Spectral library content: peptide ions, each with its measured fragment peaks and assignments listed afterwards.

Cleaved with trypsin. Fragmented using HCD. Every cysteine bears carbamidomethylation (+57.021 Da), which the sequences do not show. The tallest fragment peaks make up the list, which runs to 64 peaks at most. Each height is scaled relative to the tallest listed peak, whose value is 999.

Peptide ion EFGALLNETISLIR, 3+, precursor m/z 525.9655
110.072 49
115.195 28
120.081 503 immonium F
129.102 74
130.086 41
136.076 179
147.112 46
169.098 47
173.129 87 internal IS-CO
175.119 293 y1
186.090 40
187.144 476 internal TI-CO
191.119 85
199.181 124
201.124 124 internal IS
215.104 66
215.139 136 internal TI
219.113 179
226.082 66 internal NE-H2O
231.114 280
233.165 56
242.150 142 internal GAL
244.093 87 internal NE
249.124 175 a2
259.109 215 b2-H2O
271.177 146 y2-NH3
284.171 49
286.176 71
288.134 73
288.203 106 y2
316.130 229 b3-H2O
327.131 73
332.197 171
334.140 61 b3
341.219 59 internal LLN
359.171 131
376.059 47
387.168 300 b4-H2O
395.194 61
401.288 158 y3
405.177 72 b4
423.188 56
460.783 121
472.256 52
488.320 999 y4
500.251 149 b5-H2O
501.261 45
518.259 104 b5
601.405 483 y5
702.450 345 y6
831.500 170 y7
920.551 281
927.529 68 y8-H2O
928.510 73 y8-NH3
945.535 122 y8
1078.848 68
Confidence: 0.99

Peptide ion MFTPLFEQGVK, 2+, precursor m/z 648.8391
101.072 98 immonium Q
102.056 91 immonium E
104.053 270 immonium M
120.081 289 immonium F
128.107 120
129.066 56
129.103 114 y1-H2O
130.087 120 y1-NH3
132.081 43
136.076 72
147.113 215 y1
171.113 45
173.129 222
181.097 48
183.113 207
183.149 190 internal PL-CO
201.124 170
203.103 76
206.100 219
211.144 131 internal PL
228.135 40
231.097 82
240.098 144 internal EQ-H2O
249.124 111 internal FT
251.122 999 a2
258.109 109 internal EQ
279.117 408 b2
294.181 51
303.203 61 y3
310.177 225
311.174 58
312.156 81
318.181 47
332.197 72
339.168 71
358.215 44 internal PLF
359.157 95
380.165 177 b3
403.272 45
409.247 85
413.251 54 y4-H2O
414.242 55
431.263 191 y4
458.226 69
459.260 276 y8++
487.255 67 internal PLFE
500.778 74 y9-H2O++
509.784 43 y9++
542.295 60 y5-H2O
556.312 141
560.305 121 y5
615.317 48 internal PLFEQ
627.350 158
672.338 49 internal PLFEQG
707.373 304 y6
740.435 219
771.399 49
820.456 172 y7
839.504 138
917.510 608 y8
950.541 56
967.574 70
1018.557 189 y9
1096.609 59
Confidence: 0.99